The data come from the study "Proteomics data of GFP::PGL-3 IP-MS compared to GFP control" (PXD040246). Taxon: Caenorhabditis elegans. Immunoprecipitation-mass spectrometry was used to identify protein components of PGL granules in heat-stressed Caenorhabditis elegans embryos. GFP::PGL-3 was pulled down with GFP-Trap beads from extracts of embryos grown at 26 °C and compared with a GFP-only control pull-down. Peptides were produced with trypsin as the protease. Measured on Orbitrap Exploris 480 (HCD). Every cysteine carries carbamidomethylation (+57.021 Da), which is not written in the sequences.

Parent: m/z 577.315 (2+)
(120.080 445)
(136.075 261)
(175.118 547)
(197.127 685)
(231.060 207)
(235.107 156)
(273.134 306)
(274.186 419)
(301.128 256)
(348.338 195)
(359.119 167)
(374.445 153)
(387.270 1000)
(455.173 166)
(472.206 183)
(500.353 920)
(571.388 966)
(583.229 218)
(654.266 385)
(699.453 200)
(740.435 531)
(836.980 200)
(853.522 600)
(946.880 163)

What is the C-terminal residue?
Arginine, written R.

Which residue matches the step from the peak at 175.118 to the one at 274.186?
Delta = 99.068; match: valine (V) (residue mass 99.068).

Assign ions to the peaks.
- y(1)+ +R, 175.12
- y(2)+ +V, 274.19
- y(3)+ +L, 387.27
- y(4)+ +L, 500.35
- y(5)+ +A, 571.39
- y(6)+ +Q, 699.45
- b(4)+, 455.17
- b(5)+ +Q, 583.23
- b(6)+ +A, 654.27
- a(2)+, 197.13
- internal DD, 231.06
- internal DDQ, 359.12

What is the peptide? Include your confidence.
[-17.0265]-QIDDQALLVR 99%

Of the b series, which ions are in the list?
b4, b5 and b6.

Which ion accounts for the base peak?
m/z 387.270, ion y(3)+, the last 3 residues (LVR), charge 1+.